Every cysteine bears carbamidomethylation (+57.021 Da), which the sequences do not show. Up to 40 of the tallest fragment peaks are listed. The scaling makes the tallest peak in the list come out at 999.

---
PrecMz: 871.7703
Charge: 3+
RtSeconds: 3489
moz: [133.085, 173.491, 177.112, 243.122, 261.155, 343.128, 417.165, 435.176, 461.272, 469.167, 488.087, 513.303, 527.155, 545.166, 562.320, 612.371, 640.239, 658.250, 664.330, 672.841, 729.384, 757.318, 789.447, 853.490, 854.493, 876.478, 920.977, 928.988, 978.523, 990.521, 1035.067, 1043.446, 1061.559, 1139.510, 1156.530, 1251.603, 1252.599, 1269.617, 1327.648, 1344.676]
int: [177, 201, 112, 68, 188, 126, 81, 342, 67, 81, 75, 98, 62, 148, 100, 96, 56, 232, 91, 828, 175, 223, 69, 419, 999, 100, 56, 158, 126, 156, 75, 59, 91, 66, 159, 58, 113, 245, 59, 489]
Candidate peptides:
1) N[Ammonia-loss]GDSGMLVNTALLPDAANSNITSIGGK (0.70)
Peak labels: 261.16: y3, 461.27: y5, 527.16: b6-H2O, 545.17: b6, 562.32: y6, 640.24: b7-H2O, 658.25: b7, 664.33: y14-NH3^2, 672.84: y14^2, 729.38: y15^2, 757.32: b8, 789.45: y8, 876.48: y9, 928.99: y19^2, 978.52: y20^2, 990.52: y10, 1035.07: y21^2, 1043.45: b11, 1061.56: y11, 1139.51: b12-NH3, 1156.53: b12, 1251.60: b13-H2O, 1269.62: b13, 1327.65: y14-NH3, 1344.68: y14

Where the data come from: Protease for the digest: trypsin. Note that the data were acquired on Orbitrap Fusion with HCD fragmentation.